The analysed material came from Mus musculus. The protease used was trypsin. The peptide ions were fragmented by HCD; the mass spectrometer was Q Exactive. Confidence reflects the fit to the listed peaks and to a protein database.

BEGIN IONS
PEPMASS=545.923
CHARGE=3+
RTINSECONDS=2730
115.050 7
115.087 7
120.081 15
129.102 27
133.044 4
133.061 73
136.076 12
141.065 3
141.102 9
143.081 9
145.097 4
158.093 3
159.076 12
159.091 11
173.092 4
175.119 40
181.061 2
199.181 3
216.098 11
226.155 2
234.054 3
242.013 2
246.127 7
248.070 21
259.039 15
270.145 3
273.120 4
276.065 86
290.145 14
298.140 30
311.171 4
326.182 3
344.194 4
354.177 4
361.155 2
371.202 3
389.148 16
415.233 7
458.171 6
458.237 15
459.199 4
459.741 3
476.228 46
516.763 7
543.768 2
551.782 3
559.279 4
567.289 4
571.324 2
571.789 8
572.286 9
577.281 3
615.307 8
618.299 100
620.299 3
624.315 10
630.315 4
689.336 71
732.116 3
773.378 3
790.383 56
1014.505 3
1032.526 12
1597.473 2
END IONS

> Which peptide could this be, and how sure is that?
  DC(cam)LSQK(gg)TAAAWDR [0.99]

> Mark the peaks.
115.09 → int. AA-CO
133.04 → imm(C(cam))
143.08 → int. AA
145.10 → int. TA-CO
158.09 → y1-NH3
159.09 → imm(W)
173.09 → int. TA
175.12 → y1
216.10 → int. SQ
248.07 → a2
273.12 → y2-NH3
276.07 → b2
290.15 → y2
326.18 → int. K(gg)T-H2O
344.19 → int. K(gg)T
361.16 → a3
371.20 → int. QK(gg)
389.15 → b3
458.17 → b4-H2O
458.24 → int. SQK(gg)
459.20 → y3-NH3
476.23 → y3
516.76 → y8++
559.28 → int. SQK(gg)T
571.32 → int. LSQK(gg)
571.79 → y9-H2O++
572.29 → y9-NH3++
615.31 → y10-H2O++
618.30 → y5
624.32 → y10++
689.34 → y6
790.38 → y7
1014.51 → y8-H2O
1032.53 → y8